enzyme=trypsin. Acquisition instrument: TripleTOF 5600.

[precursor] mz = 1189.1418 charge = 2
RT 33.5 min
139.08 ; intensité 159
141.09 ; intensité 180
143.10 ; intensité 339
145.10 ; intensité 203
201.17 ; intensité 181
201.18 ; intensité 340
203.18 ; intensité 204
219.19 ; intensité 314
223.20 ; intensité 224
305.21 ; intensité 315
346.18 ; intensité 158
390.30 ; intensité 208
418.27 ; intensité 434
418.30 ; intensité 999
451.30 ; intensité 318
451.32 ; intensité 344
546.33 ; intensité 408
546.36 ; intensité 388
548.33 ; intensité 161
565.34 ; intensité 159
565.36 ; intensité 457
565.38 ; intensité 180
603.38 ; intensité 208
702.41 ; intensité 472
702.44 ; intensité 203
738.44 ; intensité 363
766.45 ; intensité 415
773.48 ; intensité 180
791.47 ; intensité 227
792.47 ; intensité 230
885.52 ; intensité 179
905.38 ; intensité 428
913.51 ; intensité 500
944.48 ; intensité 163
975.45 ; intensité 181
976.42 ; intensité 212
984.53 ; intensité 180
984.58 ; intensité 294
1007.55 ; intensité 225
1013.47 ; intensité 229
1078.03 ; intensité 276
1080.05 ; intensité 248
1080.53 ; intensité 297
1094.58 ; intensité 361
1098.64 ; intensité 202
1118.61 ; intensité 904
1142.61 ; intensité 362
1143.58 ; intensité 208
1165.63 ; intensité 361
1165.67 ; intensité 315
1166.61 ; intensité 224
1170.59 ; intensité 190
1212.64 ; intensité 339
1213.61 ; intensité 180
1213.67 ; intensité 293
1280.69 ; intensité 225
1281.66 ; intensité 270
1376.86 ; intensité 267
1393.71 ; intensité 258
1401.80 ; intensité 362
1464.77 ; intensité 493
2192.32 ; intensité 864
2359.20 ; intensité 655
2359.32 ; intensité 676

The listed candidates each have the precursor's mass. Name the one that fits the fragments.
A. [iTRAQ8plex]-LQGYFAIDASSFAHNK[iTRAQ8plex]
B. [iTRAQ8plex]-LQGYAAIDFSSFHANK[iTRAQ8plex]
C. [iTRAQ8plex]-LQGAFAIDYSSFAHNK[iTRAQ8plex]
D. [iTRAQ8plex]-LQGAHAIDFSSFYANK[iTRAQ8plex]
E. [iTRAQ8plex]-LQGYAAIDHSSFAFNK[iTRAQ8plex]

A fits best. The matched b and y ions number 15 for A, 8 for B, 8 for C, 5 for D and 6 for E.

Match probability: 99%
Fragment ions: 451.32 is y1 | 565.36 is y2 | 702.41 is y3 | 1007.55 is y6 | 1094.58 is y7 | 1165.63 is y8 | 1393.71 is y10 | 1464.77 is y11 | 418.30 is b1 | 546.36 is b2 | 603.38 is b3 | 766.45 is b4 | 913.51 is b5 | 984.53 is b6 | 1212.64 is b8 | 548.33 is y2-NH3 | 390.30 is a1 | 738.44 is a4 | 305.21 is intact tag